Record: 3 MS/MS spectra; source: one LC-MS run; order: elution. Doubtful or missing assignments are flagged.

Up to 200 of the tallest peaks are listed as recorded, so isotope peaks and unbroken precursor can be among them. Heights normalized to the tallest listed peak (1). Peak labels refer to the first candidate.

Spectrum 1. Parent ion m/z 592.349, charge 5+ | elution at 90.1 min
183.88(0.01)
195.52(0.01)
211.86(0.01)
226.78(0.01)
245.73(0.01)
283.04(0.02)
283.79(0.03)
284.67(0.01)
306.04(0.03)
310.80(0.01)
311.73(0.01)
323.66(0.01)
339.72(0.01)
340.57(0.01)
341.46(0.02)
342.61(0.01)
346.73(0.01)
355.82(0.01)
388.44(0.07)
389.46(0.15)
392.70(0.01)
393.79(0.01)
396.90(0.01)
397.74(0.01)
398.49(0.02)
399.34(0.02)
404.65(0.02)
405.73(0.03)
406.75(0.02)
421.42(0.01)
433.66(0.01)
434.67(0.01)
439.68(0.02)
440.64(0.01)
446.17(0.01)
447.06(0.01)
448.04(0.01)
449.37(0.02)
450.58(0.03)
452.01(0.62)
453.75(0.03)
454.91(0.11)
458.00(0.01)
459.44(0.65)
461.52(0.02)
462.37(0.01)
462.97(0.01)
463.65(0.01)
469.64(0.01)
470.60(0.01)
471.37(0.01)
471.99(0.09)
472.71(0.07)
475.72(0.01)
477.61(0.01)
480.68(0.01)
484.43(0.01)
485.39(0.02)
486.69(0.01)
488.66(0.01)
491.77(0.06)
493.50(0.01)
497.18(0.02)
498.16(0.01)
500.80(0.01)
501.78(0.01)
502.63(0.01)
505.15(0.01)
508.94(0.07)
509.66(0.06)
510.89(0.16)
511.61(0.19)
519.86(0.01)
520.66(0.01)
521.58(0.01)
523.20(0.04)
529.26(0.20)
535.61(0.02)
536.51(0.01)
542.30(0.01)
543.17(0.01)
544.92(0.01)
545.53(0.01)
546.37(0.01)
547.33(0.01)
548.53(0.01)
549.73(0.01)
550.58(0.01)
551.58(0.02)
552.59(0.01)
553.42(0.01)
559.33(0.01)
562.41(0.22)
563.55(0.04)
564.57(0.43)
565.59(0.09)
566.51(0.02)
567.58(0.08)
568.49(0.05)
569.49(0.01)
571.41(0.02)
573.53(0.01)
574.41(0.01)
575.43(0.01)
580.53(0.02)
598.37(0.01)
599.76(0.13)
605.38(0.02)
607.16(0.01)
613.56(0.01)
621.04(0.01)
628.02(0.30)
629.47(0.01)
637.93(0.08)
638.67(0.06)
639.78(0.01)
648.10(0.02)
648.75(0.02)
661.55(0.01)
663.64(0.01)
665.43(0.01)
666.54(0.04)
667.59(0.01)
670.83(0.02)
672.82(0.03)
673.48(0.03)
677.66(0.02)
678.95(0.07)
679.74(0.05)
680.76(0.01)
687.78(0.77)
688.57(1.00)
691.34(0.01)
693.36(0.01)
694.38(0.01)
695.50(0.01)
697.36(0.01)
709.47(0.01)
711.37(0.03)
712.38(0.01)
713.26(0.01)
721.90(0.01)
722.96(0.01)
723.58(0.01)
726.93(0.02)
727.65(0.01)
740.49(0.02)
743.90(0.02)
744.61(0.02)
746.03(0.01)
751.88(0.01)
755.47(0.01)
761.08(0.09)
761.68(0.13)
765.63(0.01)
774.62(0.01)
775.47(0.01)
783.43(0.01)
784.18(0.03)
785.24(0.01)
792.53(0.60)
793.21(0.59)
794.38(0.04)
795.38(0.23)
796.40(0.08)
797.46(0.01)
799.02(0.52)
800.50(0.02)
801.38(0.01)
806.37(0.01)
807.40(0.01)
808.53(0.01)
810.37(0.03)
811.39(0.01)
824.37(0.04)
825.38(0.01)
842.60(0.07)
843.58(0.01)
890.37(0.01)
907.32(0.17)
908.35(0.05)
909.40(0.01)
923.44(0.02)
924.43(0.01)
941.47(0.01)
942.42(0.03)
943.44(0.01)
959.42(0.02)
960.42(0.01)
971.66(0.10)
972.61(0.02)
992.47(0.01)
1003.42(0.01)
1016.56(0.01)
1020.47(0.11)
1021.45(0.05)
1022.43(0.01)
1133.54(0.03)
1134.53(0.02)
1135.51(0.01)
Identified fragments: 564.57 [y2+ +IK[TMTpro]] | 677.66 [y3+ +L] | 637.93 [y8++] | 743.90 [y10++ +LV] | 792.53 [y11++ +P] | 666.54 [b3+ +[TMTpro]-VFD] | 795.38 [b4+ +E] | 942.42 [b5+ +F] | 471.99 [b5++] | 793.21 [b8++ +K[TMTpro]PL] | 842.60 [b9++ +V] | 907.32 [b10++ +E] | 971.66 [b11++ +E] | 1020.47 [b12++ +P] | 687.78 [y9++ or b6++] | 565.59 [y2+ 13C] | 667.59 [b3+ 13C] | 796.40 [b4+ 13C] | 943.44 [b5+ 13C]
Hits:
1. [TMTpro]-VFDEFK[TMTpro]PLVEEPQNLIK[TMTpro], 99%
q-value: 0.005; Residues the ladder does not order: V1-D3, Q13-N14, I16-K17

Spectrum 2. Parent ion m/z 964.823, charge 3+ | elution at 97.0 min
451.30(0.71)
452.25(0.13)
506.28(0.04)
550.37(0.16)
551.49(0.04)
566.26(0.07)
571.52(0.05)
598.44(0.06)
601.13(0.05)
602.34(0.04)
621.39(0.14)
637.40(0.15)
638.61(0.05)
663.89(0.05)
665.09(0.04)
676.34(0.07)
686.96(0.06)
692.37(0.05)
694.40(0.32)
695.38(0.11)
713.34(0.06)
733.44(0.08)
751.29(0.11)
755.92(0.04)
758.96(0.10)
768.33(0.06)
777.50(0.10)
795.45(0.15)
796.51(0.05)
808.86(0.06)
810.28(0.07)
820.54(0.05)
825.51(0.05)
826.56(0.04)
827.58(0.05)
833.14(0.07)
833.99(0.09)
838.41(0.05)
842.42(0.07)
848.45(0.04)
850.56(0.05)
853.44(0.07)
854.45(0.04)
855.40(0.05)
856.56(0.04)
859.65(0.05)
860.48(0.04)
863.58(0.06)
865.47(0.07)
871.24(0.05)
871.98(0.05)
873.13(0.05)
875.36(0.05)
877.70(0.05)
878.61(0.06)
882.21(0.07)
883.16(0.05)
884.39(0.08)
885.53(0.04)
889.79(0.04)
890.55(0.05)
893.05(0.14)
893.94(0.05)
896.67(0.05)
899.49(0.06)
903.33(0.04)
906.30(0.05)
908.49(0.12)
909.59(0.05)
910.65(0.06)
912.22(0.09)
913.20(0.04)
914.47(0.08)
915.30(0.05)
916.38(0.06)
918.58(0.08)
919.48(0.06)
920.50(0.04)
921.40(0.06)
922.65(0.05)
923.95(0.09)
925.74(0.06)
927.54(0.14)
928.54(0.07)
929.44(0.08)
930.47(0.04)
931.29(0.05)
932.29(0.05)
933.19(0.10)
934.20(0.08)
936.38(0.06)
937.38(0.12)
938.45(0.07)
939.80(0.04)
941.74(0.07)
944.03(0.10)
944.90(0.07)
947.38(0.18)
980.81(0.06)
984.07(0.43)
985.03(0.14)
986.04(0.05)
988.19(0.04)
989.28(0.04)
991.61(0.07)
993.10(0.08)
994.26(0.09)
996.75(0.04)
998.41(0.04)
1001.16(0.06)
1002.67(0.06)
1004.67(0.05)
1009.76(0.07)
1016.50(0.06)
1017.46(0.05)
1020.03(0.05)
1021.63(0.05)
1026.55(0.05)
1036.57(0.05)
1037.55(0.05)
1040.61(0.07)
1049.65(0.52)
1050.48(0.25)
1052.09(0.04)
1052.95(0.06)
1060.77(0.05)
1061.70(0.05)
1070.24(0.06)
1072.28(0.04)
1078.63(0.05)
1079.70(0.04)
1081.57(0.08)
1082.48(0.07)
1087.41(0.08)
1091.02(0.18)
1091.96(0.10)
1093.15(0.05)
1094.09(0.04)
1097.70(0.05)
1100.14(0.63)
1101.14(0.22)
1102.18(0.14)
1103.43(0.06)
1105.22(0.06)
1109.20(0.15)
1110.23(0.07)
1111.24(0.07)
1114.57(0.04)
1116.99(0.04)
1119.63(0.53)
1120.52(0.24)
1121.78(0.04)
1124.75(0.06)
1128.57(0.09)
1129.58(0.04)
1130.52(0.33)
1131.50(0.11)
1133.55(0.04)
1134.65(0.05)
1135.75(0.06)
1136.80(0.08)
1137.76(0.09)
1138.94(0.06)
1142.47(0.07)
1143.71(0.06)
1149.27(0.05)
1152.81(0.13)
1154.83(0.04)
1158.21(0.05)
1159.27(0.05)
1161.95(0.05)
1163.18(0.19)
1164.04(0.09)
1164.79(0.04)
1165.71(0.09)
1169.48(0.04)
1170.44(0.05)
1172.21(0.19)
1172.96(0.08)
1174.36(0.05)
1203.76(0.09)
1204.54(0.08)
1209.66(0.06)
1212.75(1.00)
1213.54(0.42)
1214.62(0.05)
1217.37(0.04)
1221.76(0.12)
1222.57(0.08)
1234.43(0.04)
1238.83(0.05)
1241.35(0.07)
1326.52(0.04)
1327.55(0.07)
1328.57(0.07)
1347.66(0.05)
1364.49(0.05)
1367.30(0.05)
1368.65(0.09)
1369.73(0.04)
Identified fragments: 451.30 [y1+ +K[TMTpro]] | 550.37 [y2+ +V] | 637.40 [y3+ +S] | 694.40 [y4+ +G] | 795.45 [y5+ +T] | 908.49 [y6+ +L] | 1021.63 [y7+ +L] | 947.38 [y15++] | 884.39 [b5+] | 893.05 [b13++] | 1049.65 [b16++ +SLL] | 1100.14 [b17++ +T] | 1128.57 [b18++ +G] | 1172.21 [b19++ +S] | 1221.76 [b20++ +V] | 777.50 [y5-H2O+] | 927.54 [b14-H2O++] | 984.07 [b15-H2O++] | 1119.63 [b18-H2O++] | 1163.18 [b19-H2O++] | 1212.75 [b20-H2O++ or y20++] | 452.25 [y1+ 13C] | 551.49 [y2+ 13C] | 695.38 [y4+ 13C] | 796.51 [y5+ 13C] | 885.53 [b5+ 13C] | 909.59 [y6+ 13C]
Hits:
1. [TMTpro]-YLDGMDSDFTSM[Oxidation]TSLLTGSVK[TMTpro], 50%
2. [TMTpro]-YLDGM[Oxidation]DSDFTSMTSLLTGSVK[TMTpro], 45%

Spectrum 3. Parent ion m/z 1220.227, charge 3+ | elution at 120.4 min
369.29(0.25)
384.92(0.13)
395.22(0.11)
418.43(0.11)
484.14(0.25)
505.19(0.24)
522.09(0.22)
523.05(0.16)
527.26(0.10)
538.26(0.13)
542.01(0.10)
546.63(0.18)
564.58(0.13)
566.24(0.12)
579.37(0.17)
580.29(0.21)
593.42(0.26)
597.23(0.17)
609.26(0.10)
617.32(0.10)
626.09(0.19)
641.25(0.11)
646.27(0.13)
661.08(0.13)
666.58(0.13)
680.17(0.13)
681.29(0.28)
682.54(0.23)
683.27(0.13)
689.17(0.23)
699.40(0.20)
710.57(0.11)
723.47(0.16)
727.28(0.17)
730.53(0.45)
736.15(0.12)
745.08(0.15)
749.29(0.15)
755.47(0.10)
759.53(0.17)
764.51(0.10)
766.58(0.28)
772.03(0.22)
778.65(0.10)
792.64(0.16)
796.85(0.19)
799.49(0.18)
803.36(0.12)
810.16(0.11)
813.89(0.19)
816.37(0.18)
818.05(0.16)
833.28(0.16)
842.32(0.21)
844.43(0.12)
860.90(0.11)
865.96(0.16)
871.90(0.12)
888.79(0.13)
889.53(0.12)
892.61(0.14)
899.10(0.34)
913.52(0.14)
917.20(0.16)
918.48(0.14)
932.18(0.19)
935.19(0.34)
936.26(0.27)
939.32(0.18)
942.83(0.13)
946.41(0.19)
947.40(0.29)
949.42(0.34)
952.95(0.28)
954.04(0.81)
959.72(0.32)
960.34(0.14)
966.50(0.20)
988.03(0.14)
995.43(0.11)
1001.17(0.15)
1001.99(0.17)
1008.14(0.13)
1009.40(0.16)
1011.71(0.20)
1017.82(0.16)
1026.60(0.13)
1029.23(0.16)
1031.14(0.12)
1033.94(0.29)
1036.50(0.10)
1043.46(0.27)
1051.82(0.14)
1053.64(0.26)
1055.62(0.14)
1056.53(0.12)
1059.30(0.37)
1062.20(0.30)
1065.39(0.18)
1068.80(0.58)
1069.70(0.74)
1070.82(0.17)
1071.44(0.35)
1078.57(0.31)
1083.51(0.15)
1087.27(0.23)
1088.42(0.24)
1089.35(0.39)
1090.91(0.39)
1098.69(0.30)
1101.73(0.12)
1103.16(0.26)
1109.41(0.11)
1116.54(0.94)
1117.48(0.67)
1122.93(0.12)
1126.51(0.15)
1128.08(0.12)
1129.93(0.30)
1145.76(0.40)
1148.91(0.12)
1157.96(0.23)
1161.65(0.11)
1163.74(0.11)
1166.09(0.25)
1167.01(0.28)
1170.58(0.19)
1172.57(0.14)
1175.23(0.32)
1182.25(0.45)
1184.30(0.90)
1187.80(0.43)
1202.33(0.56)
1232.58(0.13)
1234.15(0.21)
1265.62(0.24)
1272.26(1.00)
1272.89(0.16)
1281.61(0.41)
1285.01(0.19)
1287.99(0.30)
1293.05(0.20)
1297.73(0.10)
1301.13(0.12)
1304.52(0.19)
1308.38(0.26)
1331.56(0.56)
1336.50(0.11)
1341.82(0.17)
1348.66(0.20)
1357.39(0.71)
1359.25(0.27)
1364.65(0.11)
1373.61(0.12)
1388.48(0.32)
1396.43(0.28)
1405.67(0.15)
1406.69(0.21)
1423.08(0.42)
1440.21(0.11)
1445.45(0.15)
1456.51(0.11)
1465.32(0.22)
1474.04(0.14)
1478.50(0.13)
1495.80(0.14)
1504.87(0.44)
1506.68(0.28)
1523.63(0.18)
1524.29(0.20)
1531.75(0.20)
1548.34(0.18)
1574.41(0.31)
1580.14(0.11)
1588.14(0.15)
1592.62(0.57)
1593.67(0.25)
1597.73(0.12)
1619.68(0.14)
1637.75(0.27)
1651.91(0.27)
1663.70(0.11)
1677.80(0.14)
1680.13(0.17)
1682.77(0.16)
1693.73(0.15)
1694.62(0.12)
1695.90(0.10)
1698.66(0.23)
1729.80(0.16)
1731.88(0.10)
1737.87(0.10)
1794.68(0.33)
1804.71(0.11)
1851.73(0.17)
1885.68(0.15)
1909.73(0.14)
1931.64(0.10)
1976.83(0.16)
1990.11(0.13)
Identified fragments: 369.29 [y3+ +PPR] | 484.14 [y4+ +D] | 597.23 [y5+ +I] | 946.41 [y8+ +MSM] | 1116.54 [y10+ +GL] | 1033.94 [y18++] | 580.29 [b3+ +[TMTpro]-GFA] | 842.32 [b5+ +FD] | 1232.58 [b8+ +C[Carbamidomethyl]DD] | 1331.56 [b9+ +V] | 1592.62 [b11+ +NF] | 1693.73 [b12+ +T] | 1794.68 [b13+ +T] | 1909.73 [b14+ +D] | 1068.80 [b16++ +NL] | 1272.26 [b19++ +C[Carbamidomethyl]FV] | 1357.39 [b21++ +GL] | 1423.08 [b22++ +M] | 1588.14 [b25++ +SMI] | 1593.67 [b11+ 13C] | 1694.62 [b12+ 13C]
Hits:
1. [TMTpro]-GFAFDC[Carbamidomethyl]DDVNFTTDNLC[Carbamidomethyl]FVGLMSMIDPPR, 90%
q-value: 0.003; Residues the ladder does not order: G1-A3, F4-D5, C6-D8, N10-F11, N15-L16, C17-V19, G20-L21, S23-M24, P27-R29

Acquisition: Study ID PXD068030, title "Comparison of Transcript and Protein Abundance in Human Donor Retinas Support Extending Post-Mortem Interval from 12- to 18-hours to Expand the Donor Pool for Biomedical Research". The specimen is from Homo sapiens. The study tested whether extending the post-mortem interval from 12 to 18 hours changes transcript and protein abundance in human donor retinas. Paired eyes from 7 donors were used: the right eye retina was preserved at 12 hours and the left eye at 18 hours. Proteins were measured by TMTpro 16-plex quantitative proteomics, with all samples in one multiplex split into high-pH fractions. The sample: material: retina (macular punch inferior to fovea); mixed in multiplex: post-mortem interval 12 h and 18 h, 7 donors; fraction: high pH fraction 31% acetonitrile. Protease for the digest: trypsin. Instrument: Orbitrap Eclipse (fragmentation by CID). Fragment tolerance: 0.5 m/z.